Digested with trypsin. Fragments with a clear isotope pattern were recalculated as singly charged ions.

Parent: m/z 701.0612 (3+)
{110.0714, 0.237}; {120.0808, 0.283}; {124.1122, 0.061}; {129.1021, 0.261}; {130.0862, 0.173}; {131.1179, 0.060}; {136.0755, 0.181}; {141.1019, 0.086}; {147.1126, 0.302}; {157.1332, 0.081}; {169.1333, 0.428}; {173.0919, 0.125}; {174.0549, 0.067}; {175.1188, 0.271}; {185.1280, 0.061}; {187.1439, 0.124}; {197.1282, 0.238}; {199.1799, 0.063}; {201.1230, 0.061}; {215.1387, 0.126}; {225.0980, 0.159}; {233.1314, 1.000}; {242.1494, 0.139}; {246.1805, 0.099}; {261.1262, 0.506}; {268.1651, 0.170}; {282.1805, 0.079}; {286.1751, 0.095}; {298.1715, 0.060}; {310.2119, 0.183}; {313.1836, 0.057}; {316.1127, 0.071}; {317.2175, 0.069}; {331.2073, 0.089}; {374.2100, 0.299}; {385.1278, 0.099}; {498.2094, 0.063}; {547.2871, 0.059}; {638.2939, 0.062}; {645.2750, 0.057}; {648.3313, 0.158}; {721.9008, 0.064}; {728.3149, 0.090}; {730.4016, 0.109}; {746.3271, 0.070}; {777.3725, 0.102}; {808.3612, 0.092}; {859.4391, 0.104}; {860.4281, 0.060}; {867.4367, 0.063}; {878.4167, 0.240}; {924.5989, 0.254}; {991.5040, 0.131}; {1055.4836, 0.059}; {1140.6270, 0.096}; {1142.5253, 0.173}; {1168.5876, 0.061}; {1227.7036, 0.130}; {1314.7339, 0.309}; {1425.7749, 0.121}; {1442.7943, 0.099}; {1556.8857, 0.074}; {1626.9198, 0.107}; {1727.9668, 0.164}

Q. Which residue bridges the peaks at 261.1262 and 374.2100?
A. Subtraction gives 113.0838, which matches the residue mass of leucine or isoleucine (L/I) (113.0841).

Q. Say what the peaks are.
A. y(1) at 147.11, y(2) at 246.18, y(3) at 317.22, y(8) at 924.60, y(11) at 1227.70, y(12) at 1314.73, y(13) at 1442.79, y(13)++ at 721.90, y(15) at 1626.92, y(16) at 1727.97, b(2) at 261.13, b(3) at 374.21, y(1)-H2O at 129.10, y(1)-NH3 at 130.09, y(13)-NH3 at 1425.77, b(2)-CH4SO at 197.13, b(3)-CH4SO at 310.21, a(2) at 233.13, int LTA-H2O at 268.17, int LTA at 286.18, int ALQ at 313.18

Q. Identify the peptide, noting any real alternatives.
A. M[Oxidation]LLTALQSSSEPLRIQAVK
Conf.: 0.99